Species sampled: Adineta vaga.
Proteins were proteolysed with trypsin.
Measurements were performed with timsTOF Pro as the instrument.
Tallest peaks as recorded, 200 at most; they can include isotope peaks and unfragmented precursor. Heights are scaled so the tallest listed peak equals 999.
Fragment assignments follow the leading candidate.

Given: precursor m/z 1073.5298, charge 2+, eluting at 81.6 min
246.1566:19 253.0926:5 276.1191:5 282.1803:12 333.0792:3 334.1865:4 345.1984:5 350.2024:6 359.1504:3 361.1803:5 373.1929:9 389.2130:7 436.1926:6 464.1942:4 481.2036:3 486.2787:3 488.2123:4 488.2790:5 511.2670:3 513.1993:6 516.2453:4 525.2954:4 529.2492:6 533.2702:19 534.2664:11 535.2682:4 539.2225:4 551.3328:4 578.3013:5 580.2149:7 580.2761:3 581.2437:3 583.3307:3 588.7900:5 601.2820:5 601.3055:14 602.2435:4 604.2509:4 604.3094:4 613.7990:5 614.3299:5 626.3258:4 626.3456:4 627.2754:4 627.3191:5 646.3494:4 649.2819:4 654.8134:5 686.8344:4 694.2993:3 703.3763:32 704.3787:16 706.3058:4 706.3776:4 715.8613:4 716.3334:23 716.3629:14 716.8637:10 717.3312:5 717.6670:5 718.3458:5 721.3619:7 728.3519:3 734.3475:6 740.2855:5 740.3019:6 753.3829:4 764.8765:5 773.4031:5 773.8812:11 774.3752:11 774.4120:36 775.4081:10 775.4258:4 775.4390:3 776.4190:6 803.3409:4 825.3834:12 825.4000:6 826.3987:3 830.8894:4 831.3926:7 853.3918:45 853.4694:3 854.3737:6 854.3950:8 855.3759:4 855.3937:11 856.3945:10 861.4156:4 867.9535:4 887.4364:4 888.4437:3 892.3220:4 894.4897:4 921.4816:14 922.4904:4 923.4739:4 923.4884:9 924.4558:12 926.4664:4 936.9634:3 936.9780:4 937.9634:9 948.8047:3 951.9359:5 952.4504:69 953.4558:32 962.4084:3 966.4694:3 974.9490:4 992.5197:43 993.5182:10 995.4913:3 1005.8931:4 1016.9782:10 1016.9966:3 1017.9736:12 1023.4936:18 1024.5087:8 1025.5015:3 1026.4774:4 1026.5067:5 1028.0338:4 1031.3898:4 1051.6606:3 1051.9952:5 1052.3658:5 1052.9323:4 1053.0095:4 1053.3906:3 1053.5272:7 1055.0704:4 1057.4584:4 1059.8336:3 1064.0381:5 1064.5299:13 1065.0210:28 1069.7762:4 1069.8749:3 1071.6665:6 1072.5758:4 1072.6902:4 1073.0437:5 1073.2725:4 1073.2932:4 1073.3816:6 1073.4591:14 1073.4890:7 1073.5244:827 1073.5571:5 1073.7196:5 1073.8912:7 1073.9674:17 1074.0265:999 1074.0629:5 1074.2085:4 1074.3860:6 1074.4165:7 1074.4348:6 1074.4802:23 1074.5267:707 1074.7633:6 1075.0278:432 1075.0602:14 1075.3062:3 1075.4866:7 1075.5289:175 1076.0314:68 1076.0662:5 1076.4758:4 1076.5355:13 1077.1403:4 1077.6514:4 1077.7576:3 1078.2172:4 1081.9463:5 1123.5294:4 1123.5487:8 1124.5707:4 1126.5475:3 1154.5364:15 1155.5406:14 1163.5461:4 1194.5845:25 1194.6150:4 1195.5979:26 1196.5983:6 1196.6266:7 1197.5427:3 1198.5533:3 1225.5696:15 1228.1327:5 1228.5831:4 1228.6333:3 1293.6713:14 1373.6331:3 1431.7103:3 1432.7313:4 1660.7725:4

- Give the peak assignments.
  y2 +AR	246.1566
y3 +D	361.1803
y5 +TA	533.2702
y6 +L	646.3494
y7 +G	703.3763
y8 +A	774.4120
y9 +F	921.4816
y10 +A	992.5197
y11 +M	1123.5487
y12 +A	1194.5845
y13 +V	1293.6713
y14++ +H	715.8613
y16 +DD	1660.7725
y16++	830.8894
y17++ +L	887.4364
y18++ +V	936.9634
y19++ +C[Carbamidomethyl]	1016.9782
b3 +IC[Carbamidomethyl]V	373.1929
b4 +L	486.2787
b5 +D	601.3055
b6 +D	716.3334
b7 +H	853.3918
b8 +V	952.4504
b9 +A	1023.4936
b10 +M	1154.5364
b11 +A	1225.5696
b12++ +F	686.8344
y5-NH3	516.2453
y12-H2O++	588.7900
y15-NH3++	764.8765
a3	345.1984
a7	825.4000
a10	1126.5475
prec-H2O++	1064.5299
prec-NH3++	1065.0210
prec++	1073.5244
int. DH	253.0926
int. LDDH	481.2036
y7 M+1	704.3787
b6 M+1	717.3312
a7 M+1	826.3987
y16++ M+1	831.3926
b7 M+1	854.3950
y9 M+1	922.4904
b8 M+1	953.4558
y10 M+1	993.5182
b10 M+1	1155.5406
y12 M+1	1195.5979
y12 M+2	1196.5983

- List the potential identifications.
  IC[Carbamidomethyl]VLDDHVAMAFAGLTADAR (prob. 0.99)

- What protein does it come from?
  C3H1-type domain-containing protein (EDS130_LOCUS19240, A0A814N366, Adineta ricciae), residues 129 to 148 (other genes whose proteins hold it: 9).

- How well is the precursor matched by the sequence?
  The theoretical value, m/z 1073.5246, yields a relative error of +4.8 ppm.

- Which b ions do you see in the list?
  b3, b4, b5, b6, b7, b8, b9, b10, b11 and b12.

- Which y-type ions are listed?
  y2, y3, y5, y6, y7, y8, y9, y10, y11, y12, y13, y14, y16, y17, y18 and y19.